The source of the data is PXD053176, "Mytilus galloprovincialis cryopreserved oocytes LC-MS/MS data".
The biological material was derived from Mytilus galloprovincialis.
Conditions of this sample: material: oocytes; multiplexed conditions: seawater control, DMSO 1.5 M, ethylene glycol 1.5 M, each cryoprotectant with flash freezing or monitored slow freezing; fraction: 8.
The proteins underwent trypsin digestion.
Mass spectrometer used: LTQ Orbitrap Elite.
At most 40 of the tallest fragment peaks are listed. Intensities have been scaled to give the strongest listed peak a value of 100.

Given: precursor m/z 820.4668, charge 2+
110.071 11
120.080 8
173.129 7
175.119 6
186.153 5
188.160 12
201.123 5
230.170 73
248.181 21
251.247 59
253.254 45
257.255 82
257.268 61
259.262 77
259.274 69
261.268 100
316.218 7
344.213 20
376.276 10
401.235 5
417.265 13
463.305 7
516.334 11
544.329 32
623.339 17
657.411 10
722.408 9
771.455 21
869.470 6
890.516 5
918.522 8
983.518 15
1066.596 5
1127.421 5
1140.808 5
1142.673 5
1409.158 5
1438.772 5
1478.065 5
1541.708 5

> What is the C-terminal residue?
Lysine, i.e. K.

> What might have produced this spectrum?
[TMT6plex]-NTVINFVC[Carbamidomethyl]SK[TMT6plex]
Match probability: 99%

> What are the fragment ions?
immonium F (120.080), intact tag (230.170), a1 (316.218), b1 (344.213), y1 (376.276), a2 (417.265), y2 (463.305), a3 (516.334), b3 (544.329), y3 (623.339), b4 (657.411), y4 (722.408), b5 (771.455), y5 (869.470), b6 (918.522), y6 (983.518)

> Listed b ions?
b1, b3, b4, b5 and b6.

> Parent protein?
Insulin-like growth factor 2 receptor (MGAL_10B031949, A0A8B6CYI6), residues 1609 to 1618.